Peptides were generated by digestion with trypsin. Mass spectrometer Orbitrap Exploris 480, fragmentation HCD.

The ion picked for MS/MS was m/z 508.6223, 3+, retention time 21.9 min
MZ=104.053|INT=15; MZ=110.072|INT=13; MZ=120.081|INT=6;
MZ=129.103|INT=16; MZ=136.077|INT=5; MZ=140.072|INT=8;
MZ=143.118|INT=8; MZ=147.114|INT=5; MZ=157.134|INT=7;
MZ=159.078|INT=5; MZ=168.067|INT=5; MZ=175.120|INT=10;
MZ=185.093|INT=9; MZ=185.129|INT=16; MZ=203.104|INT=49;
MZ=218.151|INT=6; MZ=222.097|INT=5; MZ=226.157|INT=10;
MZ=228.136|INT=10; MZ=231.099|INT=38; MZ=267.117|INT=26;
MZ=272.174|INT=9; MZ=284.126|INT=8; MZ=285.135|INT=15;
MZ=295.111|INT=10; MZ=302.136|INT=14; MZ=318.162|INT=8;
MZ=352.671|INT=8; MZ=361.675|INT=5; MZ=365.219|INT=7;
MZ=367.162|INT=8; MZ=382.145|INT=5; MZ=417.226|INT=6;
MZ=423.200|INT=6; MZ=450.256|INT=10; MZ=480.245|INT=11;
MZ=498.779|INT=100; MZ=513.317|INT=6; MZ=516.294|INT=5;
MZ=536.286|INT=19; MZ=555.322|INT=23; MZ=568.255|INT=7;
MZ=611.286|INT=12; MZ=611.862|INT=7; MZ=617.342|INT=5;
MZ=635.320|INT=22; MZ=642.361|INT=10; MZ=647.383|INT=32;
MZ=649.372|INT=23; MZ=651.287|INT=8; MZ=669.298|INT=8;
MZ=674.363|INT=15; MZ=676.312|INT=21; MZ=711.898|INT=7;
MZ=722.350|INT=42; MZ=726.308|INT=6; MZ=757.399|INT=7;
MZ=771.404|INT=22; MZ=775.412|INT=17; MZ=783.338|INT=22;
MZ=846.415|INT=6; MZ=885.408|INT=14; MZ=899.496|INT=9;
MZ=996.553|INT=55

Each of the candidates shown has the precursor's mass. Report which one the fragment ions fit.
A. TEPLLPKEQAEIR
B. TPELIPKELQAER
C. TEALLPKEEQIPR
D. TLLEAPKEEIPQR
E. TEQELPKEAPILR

C (TEALLPKEEQIPR).

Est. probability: 0.99
Marked peaks: 175.120 [y1] | 272.174 [y2] | 513.317 [y4] | 642.361 [y5] | 771.404 [y6] | 899.496 [y7] | 450.256 [y7^2] | 996.553 [y8] | 498.779 [y8^2] | 555.322 [y9^2] | 611.862 [y10^2] | 647.383 [y11^2] | 711.898 [y12^2] | 231.099 [b2] | 302.136 [b3] | 284.126 [b3-H2O] | 203.104 [a2] | 157.134 [int(AL-CO)] | 185.129 [int(AL)] | 226.157 [int(PK)]
Probable second peptide in the scan: FHPGETAGDMDFAK (3+, m/z 508.23): 147.114 [y1] | 218.151 [y2] | 285.135 [b2] | 365.219 [y3] | 480.245 [y4] | 568.255 [b5] | 611.286 [y5] | 669.298 [b6] | 783.338 [y7]